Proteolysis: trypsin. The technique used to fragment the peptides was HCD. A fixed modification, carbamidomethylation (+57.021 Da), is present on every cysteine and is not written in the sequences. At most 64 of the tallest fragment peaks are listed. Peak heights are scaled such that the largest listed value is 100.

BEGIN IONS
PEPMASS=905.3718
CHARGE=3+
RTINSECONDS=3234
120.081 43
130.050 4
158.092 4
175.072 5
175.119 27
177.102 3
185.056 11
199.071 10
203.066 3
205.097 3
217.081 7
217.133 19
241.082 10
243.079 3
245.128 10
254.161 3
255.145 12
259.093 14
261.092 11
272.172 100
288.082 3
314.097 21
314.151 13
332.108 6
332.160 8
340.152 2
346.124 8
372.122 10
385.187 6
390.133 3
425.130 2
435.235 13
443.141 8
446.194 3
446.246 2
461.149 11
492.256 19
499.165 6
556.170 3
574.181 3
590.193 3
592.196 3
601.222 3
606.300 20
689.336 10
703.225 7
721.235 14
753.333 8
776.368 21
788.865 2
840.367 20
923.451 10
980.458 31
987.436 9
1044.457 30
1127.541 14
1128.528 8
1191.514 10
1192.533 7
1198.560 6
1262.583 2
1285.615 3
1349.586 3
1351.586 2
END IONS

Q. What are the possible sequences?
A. DSEEMEIDGDPFSAFGFSM(ox)NGYPR (0.99)

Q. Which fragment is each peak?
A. 120.081 is F immonium | 158.092 is y1-NH3 | 175.072 is a2 | 175.119 is y1 | 177.102 is int. FG-CO | 185.056 is b2-H2O | 199.071 is int. SE-H2O | 203.066 is b2 | 205.097 is int. FG | 217.081 is int. SE | 217.133 is int. PF-CO | 241.082 is int. EE-H2O | 243.079 is int. EM-H2O | 245.128 is int. PF | 254.161 is y2-H2O | 255.145 is y2-NH3 | 259.093 is int. EE | 261.092 is int. EM | 272.172 is y2 | 288.082 is int. DGD | 314.097 is b3-H2O | 314.151 is int. PFS-H2O | 332.108 is b3 | 332.160 is int. PFS | 346.124 is int. SEE | 372.122 is int. EEM-H2O | 390.133 is int. EEM | 435.235 is y3 | 443.141 is b4-H2O | 461.149 is b4 | 492.256 is y4 | 574.181 is b5-H2O | 592.196 is b5 | 606.300 is y5 | 689.336 is y6-CH4SO | 703.225 is b6-H2O | 721.235 is b6 | 753.333 is y6 | 776.368 is y7-CH4SO | 840.367 is y7 | 980.458 is y9-CH4SO | 987.436 is y8 | 1044.457 is y9 | 1191.514 is y10 | 1198.560 is y11-CH4SO | 1349.586 is y12

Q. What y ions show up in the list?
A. y1, y2, y3, y4, y5, y6, y7, y8, y9, y10 and y12.

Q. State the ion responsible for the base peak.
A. What appears at m/z 272.172 is y2, namely the last 2 residues (PR), charge 1+.